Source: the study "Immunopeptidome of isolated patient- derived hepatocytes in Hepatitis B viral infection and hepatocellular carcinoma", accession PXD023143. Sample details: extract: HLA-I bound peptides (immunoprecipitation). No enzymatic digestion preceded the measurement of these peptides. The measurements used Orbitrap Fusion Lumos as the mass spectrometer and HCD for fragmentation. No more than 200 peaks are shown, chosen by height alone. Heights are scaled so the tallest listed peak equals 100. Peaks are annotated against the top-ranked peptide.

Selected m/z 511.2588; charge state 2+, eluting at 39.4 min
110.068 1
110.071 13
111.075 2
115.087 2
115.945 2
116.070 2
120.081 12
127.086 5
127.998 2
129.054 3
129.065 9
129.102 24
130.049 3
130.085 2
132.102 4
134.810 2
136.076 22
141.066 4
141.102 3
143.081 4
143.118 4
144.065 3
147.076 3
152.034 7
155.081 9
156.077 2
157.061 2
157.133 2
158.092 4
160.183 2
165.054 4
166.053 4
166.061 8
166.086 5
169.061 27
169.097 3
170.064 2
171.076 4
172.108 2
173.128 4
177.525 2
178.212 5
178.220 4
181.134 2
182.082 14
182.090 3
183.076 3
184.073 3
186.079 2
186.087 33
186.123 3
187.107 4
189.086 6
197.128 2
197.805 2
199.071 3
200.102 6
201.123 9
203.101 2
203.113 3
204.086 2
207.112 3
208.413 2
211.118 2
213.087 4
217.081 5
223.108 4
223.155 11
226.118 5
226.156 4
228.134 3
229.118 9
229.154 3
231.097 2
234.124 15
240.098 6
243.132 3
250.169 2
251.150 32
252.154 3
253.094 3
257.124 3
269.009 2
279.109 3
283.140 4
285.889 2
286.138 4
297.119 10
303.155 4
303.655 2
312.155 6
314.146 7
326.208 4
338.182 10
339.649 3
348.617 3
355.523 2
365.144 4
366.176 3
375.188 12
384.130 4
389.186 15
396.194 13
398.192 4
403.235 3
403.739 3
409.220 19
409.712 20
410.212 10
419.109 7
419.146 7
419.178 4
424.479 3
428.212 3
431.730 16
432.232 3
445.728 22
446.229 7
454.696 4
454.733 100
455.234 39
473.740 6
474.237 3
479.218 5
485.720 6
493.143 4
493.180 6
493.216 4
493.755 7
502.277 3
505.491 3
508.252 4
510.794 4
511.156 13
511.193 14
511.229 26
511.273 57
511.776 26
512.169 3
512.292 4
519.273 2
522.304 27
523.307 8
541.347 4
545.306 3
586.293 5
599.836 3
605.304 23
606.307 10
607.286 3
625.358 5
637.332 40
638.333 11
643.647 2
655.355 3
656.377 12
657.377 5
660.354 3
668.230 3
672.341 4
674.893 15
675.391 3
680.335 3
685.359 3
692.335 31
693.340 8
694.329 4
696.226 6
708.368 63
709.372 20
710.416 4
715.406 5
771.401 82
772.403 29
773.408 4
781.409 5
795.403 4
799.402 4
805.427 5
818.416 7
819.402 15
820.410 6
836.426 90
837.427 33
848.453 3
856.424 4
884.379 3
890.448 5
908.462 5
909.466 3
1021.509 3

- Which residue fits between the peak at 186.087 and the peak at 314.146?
  The match is glutamine (Q): gap 128.059, residue mass 128.059.

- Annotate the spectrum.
  y1 +Y = 182.08, y2 +R = 338.18, y3 +A = 409.22, y4 +L = 522.30, y5 +D = 637.33, y6 +A = 708.37, y7 +Q = 836.43, b2 +GQ = 186.09, b3 +Q = 314.15, y7-H2O = 818.42, y7-NH3 = 819.40, y7-H2O++ = 409.71, y8-H2O++ = 473.74, b2-NH3 = 169.06, b3-NH3 = 297.12, a2 = 158.09, prec = 1021.51, QADL internal = 428.21, immonium Y = 136.08, b2-NH3 isotope = 170.06, y7-H2O++ isotope = 410.21, y4 isotope = 523.31, y5 isotope = 638.33, y6 isotope = 709.37, y7-NH3 isotope = 820.41, y7 isotope = 837.43

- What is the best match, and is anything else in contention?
  GQQADLARY
Estimated probability: 99%

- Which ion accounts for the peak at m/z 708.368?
  The peak at m/z 708.368 comes from y6, that is, the last 6 residues (ADLARY), charge 1+.

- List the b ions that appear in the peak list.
  b2 and b3.

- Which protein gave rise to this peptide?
  Cadherin-related family member 5 (CDHR5, Q9HBB8), residues 327 to 335.